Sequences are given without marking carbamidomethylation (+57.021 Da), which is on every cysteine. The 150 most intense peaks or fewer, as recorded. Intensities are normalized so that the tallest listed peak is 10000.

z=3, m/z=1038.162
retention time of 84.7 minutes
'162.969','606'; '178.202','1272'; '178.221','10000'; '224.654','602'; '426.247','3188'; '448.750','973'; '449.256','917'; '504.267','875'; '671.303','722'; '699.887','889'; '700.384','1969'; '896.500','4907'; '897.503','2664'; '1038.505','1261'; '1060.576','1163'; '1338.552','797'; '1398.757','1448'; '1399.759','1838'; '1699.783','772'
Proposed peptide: WSPAYSFSSDSPLDSSPK[+114.0429]YPPLYPPGR (0.60)
Measured neutral mass: 3111.464 Da
Matched peaks: y4 (426.247), y8²⁺ (448.750), y8²⁺ 13C (449.256), y11²⁺ (699.887), y8 (896.500), y8 13C (897.503), y11 (1398.757), y11 13C (1399.759)

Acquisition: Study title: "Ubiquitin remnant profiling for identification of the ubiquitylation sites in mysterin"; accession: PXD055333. This sample is of Homo sapiens origin. Conditions of this sample: strain: HEK293T; material: cells; genotype: mysterin ATPase mutant (K2426A/K2775A) overexpression; extract: K-ε-GG ubiquitin remnant peptide enrichment. Proteolysis: trypsin. The instrument was Orbitrap Fusion Lumos, and the fragmentation method was HCD.